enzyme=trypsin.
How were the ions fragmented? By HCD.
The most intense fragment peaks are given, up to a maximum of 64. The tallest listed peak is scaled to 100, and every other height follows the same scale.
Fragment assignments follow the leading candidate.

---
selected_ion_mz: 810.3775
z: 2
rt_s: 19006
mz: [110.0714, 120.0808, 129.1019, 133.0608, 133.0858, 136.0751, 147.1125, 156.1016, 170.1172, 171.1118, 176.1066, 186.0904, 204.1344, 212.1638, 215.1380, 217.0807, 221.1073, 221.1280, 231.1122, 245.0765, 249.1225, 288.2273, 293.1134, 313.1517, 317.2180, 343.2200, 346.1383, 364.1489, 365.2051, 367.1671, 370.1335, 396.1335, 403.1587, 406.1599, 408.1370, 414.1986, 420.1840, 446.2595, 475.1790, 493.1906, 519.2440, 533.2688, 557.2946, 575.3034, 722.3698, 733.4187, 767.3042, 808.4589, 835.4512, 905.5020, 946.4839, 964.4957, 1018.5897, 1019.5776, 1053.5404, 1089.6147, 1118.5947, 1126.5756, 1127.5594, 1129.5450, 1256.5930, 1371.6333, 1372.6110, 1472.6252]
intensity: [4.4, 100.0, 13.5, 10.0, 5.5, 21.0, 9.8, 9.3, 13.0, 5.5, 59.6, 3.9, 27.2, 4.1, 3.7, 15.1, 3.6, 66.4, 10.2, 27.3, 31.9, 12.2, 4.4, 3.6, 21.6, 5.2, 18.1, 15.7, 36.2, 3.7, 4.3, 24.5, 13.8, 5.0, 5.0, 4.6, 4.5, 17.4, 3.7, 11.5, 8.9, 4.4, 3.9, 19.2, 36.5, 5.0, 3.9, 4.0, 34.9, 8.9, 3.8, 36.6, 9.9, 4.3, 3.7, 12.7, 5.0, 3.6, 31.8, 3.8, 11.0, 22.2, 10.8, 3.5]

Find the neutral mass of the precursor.
From (m/z − 1.00728) × 2 we get 1618.740 Da.

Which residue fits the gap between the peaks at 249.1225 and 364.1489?
Measured gap 115.0264 versus residue mass 115.0269: a match to aspartate (D).

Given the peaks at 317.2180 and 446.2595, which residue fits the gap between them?
gap=129.0415; residue=glutamate (E); residue mass=129.0426

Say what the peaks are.
147.1125 y1 | 204.1344 y2 | 317.2180 y3 | 446.2595 y4 | 575.3034 y5 | 722.3698 y6 | 835.4512 y7 | 964.4957 y8 | 1127.5594 y9 | 1256.5930 y10 | 1371.6333 y11 | 249.1225 b2 | 364.1489 b3 | 493.1906 b4 | 129.1019 y1-H2O | 557.2946 y5-H2O | 946.4839 y8-H2O | 231.1122 b2-H2O | 346.1383 b3-H2O | 475.1790 b4-H2O | 221.1280 a2 | 171.1118 internal LG | 217.0807 internal TD | 245.0765 internal DE | 293.1134 internal EY | 406.1599 internal FEE | 408.1370 internal DEY | 519.2440 internal Q(deam)LFE | 120.0808 F immonium | 136.0751 Y immonium

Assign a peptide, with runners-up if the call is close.
FTDEYQ(deam)LFEELGK, probability 0.99

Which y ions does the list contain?
y1, y2, y3, y4, y5, y6, y7, y8, y9, y10 and y11.

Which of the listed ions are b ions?
b2, b3 and b4.

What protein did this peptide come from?
Calcium/calmodulin-dependent protein kinase type II subunit delta (CAMK2D, Q13557), residues 10 to 22.

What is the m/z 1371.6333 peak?
What appears at m/z 1371.6333 is y11, namely the last 11 residues (DEYQLFEELGK), charge 1+.